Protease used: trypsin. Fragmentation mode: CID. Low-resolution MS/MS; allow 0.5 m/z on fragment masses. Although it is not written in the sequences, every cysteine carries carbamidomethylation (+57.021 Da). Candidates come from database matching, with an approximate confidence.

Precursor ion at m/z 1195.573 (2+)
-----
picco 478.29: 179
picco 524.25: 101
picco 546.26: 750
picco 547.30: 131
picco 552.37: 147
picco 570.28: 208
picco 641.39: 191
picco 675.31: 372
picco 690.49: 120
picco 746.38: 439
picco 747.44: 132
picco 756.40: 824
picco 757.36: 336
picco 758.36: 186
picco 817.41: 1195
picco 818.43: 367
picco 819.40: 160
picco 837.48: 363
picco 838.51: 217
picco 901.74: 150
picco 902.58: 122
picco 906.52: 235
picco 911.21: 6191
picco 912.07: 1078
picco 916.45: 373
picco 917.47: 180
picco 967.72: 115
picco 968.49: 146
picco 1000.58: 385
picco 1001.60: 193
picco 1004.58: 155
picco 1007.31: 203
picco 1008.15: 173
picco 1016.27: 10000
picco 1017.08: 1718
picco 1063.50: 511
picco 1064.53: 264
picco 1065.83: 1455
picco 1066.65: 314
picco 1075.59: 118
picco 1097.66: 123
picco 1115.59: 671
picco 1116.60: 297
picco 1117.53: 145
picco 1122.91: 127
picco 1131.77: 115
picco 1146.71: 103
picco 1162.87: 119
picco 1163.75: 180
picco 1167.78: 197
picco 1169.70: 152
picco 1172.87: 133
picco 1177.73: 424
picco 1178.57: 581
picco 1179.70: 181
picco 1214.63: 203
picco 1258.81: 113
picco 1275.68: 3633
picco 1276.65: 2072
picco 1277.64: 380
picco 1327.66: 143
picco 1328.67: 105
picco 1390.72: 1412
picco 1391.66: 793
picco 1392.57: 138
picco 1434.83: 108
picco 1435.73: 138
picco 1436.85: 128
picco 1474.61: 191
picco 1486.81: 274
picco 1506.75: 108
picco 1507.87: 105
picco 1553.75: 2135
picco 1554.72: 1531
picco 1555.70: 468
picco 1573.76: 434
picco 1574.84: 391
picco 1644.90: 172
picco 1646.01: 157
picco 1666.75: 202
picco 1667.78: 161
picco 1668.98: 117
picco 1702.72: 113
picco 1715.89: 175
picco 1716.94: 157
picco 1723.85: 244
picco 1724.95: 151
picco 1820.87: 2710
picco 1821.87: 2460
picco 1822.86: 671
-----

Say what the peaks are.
[(570.28, "b5"), (675.31, "y5"), (746.38, "y6"), (747.44, "y6 iso1"), (817.41, "y7"), (818.43, "y7 iso1"), (837.48, "b8"), (838.51, "b8 iso1"), (911.21, "y16 2+"), (916.45, "y8"), (917.47, "y8 iso1"), (1000.58, "b9"), (1001.60, "b9 iso1"), (1016.27, "y18 2+"), (1063.50, "y9"), (1064.53, "y9 iso1"), (1065.83, "y19 2+"), (1115.59, "b10"), (1116.60, "b10 iso1"), (1178.57, "y10"), (1179.70, "y10 iso1"), (1275.68, "y11"), (1276.65, "y11 iso1"), (1390.72, "y12"), (1391.66, "y12 iso1"), (1553.75, "y13"), (1554.72, "y13 iso1"), (1573.76, "b14"), (1574.84, "b14 iso1"), (1666.75, "y14"), (1667.78, "y14 iso1"), (1723.85, "y15"), (1724.95, "y15 iso1"), (1820.87, "y16"), (1821.87, "y16 iso1")]

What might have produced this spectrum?
EMVPLPGIYDPDFVAANQEER, probability 0.99

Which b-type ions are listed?
b5, b8, b9, b10 and b14.

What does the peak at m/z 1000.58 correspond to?
The peak at m/z 1000.58 is assigned to b9, which represents the first 9 residues (EMVPLPGIY), charge 1+.

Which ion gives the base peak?
m/z 1016.27 is y18 2+: the last 18 residues (PLPGIYDPDFVAANQEER), charge 2+.

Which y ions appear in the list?
y5, y6, y7, y8, y9, y10, y11, y12, y13, y14, y15, y16, y18 and y19.